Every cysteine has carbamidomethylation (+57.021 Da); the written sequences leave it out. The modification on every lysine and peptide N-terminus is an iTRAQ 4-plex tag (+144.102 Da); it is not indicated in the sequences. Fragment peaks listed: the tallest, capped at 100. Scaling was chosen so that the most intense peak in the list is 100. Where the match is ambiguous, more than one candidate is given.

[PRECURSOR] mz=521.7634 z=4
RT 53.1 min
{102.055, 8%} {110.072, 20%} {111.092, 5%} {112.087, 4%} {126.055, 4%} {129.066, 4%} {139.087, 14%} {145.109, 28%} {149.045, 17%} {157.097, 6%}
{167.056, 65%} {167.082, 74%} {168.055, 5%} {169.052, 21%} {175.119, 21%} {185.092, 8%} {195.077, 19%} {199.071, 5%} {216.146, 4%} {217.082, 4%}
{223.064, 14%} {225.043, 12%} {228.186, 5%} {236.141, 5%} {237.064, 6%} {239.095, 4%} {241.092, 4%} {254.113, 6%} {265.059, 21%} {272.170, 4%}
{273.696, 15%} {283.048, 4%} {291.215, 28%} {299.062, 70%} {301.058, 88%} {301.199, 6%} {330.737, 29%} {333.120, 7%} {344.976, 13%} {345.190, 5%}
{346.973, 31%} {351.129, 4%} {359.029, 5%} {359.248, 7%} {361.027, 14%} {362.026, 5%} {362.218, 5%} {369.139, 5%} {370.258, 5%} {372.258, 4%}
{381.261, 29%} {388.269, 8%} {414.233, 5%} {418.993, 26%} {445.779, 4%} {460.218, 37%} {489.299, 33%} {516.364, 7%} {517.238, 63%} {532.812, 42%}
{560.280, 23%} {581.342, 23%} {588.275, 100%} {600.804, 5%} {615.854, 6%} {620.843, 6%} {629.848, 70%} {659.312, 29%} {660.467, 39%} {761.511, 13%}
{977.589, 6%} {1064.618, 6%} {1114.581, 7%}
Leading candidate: AEDGAAPS[Phospho]PSSETPKK, 0.99
PTMs: phosphorylation on S8 | Formula: C77[13C]9H143N21[15N]3O33P | Monoisotopic mass: 2083.0200 Da | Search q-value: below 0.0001 | Protein: Myristoylated alanine-rich C-kinase substrate (Marcks, P26645) | Location: 131-146 | Taxon: Mus musculus | Neutral mass: 2083.024 Da | Residues the ladder does not order: P7-S8, P14-K15
Fragment annotation: 588.275 = b5+, 517.238 = b4+, 532.812 = y7++, 660.467 = y3+, 460.218 = b3+, 489.299 = y6++, 330.737 = y3++, 381.261 = y4++, 659.312 = b6+, 291.215 = y1+, 145.109 = intact tag, 560.280 = a5+, 581.342 = y8++, 273.696 = y2-NH3++, 761.511 = y4+, 102.055 = imm E, 615.854 = y9-H3PO4++, 1064.618 = y7+, 977.589 = y6+, 345.190 = b2+, 372.258 = y4-H2O++, 445.779 = y5++, 216.146 = b1+

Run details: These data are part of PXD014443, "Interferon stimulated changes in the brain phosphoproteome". Sample: Mus musculus. Conditions of this sample: material: primary astrocytes; extract: singly phosphorylated peptides; fraction: 2. The sample was digested using trypsin. The measurements were made on Q Exactive.